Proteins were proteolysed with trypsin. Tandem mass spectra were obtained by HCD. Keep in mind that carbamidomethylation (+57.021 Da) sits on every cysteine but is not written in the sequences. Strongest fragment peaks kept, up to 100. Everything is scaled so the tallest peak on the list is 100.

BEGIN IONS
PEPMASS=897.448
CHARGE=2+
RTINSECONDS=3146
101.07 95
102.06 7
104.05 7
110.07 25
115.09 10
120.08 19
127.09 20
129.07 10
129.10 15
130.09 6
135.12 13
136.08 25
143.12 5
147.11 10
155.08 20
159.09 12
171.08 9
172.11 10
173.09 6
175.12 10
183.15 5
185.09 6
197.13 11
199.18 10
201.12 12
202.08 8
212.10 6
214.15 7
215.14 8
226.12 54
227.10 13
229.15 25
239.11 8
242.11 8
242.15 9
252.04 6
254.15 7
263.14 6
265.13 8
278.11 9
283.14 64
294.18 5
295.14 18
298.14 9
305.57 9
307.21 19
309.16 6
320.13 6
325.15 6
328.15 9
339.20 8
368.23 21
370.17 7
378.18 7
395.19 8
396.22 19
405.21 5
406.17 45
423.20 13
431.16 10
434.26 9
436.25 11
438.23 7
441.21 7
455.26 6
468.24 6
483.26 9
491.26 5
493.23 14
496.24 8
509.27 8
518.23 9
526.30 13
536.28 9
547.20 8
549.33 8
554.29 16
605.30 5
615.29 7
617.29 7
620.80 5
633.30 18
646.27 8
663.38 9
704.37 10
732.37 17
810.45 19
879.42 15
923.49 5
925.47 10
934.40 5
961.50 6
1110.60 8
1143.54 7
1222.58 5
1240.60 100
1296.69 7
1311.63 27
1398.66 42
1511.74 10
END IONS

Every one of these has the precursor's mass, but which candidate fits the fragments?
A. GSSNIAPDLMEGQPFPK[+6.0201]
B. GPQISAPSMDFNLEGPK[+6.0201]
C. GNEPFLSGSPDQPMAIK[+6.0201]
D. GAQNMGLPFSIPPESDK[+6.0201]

Answer: B
Counting the matched b and y ions gives 0 for A, 17 for B, 0 for C and 1 for D.

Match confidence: 99%
Fragment matches:
- 307.21: y3
- 436.25: y4
- 549.33: y5
- 663.38: y6
- 810.45: y7
- 925.47: y8
- 1143.54: y10
- 1240.60: y11
- 620.80: y11++
- 1311.63: y12
- 1398.66: y13
- 1511.74: y14
- 155.08: b2
- 283.14: b3
- 396.22: b4
- 483.26: b5
- 554.29: b6
- 135.12: y1-H2O
- 1222.58: y11-H2O
- 265.13: b3-H2O
- 536.28: b6-H2O
- 127.09: a2
- 368.23: a4
- 455.26: a5
- 526.30: a6
- 339.20: int(PQI)
- 431.16: int(PSMD)
- 101.07: imm. Q
- 102.06: imm. E
- 104.05: imm. M
- 120.08: imm. F